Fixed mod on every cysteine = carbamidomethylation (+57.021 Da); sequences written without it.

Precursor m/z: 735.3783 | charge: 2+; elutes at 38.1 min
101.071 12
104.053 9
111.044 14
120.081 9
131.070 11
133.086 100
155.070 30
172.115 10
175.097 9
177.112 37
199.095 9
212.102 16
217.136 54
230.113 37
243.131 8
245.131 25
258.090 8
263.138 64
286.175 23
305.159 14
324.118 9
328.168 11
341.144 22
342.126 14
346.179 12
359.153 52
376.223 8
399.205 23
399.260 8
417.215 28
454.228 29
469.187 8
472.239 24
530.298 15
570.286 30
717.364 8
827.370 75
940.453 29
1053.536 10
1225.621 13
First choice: MITAIIPCPNPDK
Posterior probability: 99%
Alternatives: nothing close
Elemental formula: C64H108N16O19S2; Precursor error: +0.2 ppm; Matched intensity: 40%; Cleavages seen: 6 of 12; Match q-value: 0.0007; Cleavage: one end was not made by the enzyme
What each peak is: 104.05 is imm(M), 217.14 is a_2, 245.13 is b_2, 286.18 is internal ITA, 328.17 is b_3-H2O, 346.18 is b_3, 399.21 is b_4-H2O, 399.26 is internal ITAI, 417.22 is b_4, 469.19 is internal PCPN, 530.30 is b_5, 570.29 is y_5, 827.37 is y_7, 940.45 is y_8, 1053.54 is y_9, 1225.62 is y_11

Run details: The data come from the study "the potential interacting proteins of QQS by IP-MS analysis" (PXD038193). The analysed material came from Arabidopsis thaliana. The enzyme used for digestion was trypsin. Data were collected with HCD fragmentation on LTQ.